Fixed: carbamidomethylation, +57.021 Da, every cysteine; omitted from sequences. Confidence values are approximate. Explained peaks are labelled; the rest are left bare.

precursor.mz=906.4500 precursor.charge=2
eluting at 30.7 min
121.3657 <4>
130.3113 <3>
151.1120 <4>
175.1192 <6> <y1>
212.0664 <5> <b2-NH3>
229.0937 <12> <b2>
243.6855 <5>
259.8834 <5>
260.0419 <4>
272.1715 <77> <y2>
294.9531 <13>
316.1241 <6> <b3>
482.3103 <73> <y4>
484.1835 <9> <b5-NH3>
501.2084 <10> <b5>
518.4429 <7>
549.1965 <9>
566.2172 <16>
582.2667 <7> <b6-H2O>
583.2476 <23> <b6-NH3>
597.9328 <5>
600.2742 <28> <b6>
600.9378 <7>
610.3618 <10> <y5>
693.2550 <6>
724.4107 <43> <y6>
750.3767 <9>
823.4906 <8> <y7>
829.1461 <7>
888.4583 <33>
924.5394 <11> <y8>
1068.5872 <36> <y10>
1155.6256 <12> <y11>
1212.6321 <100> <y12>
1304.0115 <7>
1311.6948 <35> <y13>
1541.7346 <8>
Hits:
- NNSGQVGSGSTVNQPIPR (prob. 99%)
Molecular formula: C73H122N26O28 | Backbone bonds with an ion: 13 of 17 | Species: Homo sapiens

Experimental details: Source organism: Homo sapiens. Fragmentation type: HCD.